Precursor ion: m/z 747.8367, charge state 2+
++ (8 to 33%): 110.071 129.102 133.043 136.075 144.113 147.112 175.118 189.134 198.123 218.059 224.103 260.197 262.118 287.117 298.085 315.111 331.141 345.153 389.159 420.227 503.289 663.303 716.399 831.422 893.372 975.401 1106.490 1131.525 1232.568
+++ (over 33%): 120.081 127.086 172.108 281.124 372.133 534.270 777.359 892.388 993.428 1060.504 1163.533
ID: K(carb)C(cam)GLTDNENC(cam)LK
Estimated confidence: 70%
Alternatives: (carb)-KC(cam)GLTDNENC(cam)LK, probability 20%
The site of the modification is ambiguous.
Protein: Mucin-5B (MUC5B, Q9HC84); Organism: Homo sapiens
Assignments for the leading candidate:
129.102,y1-H2O
133.043,imm C(cam)
144.113,a1
147.112,y1
218.059,C(cam)G internal
260.197,y2
315.111,b2-NH3
331.141,C(cam)GL internal
372.133,b3-NH3
389.159,b3
420.227,y3
534.270,y4
777.359,y6
892.388,y7
993.428,y8
1163.533,y10

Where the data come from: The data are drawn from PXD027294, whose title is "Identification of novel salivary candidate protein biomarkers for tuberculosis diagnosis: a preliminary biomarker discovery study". Sampled organism(s): Homo sapiens. Conditions of this sample: material: saliva. Digestion enzyme: trypsin. Instrument: Q Exactive, HCD.